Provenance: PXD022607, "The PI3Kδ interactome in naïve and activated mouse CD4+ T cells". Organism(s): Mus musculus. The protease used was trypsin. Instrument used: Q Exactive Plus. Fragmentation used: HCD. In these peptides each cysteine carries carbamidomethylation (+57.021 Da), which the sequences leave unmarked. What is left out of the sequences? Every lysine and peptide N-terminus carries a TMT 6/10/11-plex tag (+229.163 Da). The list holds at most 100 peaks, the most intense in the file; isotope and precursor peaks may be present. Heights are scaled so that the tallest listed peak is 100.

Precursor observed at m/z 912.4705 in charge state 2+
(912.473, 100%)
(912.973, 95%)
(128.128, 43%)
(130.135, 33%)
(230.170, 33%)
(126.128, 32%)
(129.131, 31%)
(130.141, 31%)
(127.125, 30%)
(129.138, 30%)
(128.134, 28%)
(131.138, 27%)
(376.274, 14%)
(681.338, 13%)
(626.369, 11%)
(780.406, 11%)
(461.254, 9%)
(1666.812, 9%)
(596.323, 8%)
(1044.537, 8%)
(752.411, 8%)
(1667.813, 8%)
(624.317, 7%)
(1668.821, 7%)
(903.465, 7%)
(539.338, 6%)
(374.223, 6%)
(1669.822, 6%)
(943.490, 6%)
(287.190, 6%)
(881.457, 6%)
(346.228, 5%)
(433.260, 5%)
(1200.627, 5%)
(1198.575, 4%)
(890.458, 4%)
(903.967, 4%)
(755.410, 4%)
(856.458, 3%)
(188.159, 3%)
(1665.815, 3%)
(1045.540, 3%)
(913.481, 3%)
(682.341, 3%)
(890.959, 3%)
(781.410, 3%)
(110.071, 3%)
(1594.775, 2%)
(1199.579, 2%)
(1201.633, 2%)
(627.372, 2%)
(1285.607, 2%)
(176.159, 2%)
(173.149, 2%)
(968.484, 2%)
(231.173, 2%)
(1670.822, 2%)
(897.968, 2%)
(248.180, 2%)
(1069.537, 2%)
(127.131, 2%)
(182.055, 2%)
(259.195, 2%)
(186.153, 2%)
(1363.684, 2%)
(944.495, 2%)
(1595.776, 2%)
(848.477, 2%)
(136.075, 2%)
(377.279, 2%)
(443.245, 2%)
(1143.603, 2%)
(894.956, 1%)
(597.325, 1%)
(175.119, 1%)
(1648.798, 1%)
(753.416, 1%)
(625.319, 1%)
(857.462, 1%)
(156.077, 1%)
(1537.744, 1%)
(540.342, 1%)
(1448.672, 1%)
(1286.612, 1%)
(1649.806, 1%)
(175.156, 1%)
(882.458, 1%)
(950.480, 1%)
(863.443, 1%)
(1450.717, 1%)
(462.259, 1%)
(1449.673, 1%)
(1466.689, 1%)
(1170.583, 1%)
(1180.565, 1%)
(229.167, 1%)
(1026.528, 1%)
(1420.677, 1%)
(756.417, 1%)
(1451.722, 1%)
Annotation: y1 376.274; y2 539.338; y3 626.369; y4 755.410; y5 856.458; y6 943.490; y7 1044.537; y8 1143.603; y9 1200.627; y10 1363.684; y11 1450.717; y12 1537.744; b1 287.190; b2 374.223; b3 461.254; b4 624.317; b5 681.338; b6 780.406; b7 881.457; b8 968.484; b9 1069.537; b10 1198.575; b11 1285.607; b12 1448.672; y7-H2O 1026.528; b3-H2O 443.245; b7-H2O 863.443; b8-H2O 950.480; b10-H2O 1180.565; a1 259.195; a2 346.228; a3 433.260; a4 596.323; a6 752.411; a10 1170.583; a12 1420.677; p-H2O^2 903.465; p^2 912.473; immonium Y 136.075; tag ion 230.170; reporter ion 126.128; reporter ion 127.125; reporter ion 127.131; reporter ion 128.128; reporter ion 128.134; reporter ion 129.131; reporter ion 129.138; reporter ion 130.135; reporter ion 130.141; reporter ion 131.138; tag ion 13C 231.173; y1 13C 377.279; b3 13C 462.259; y2 13C 540.342; a4 13C 597.325; b4 13C 625.319; y3 13C 627.372; b5 13C 682.341; a6 13C 753.416; y4 13C 756.417; b6 13C 781.410; y5 13C 857.462; b7 13C 882.458; p-H2O^2 13C 903.967; p^2 13C 912.973; p^2 13C2 913.481; y6 13C 944.495; y7 13C 1045.540; b10 13C 1199.579; y9 13C 1201.633; b11 13C 1286.612; b12 13C 1449.673; y11 13C 1451.722
Leading candidate: GSSYGVTSTESYK
Reliability: secure
Mods: only the fixed ones | Chemical formula: C74[13C]8H128N16[15N]2O28 | Share of listed intensity explained: 91% | Backbone bonds with an ion: 12 of 12 | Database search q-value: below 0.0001 | Protein match: RNA-binding protein 10 (Rbm10, Q99KG3) | Taxon: Mus musculus | Residues whose order the peaks leave open: none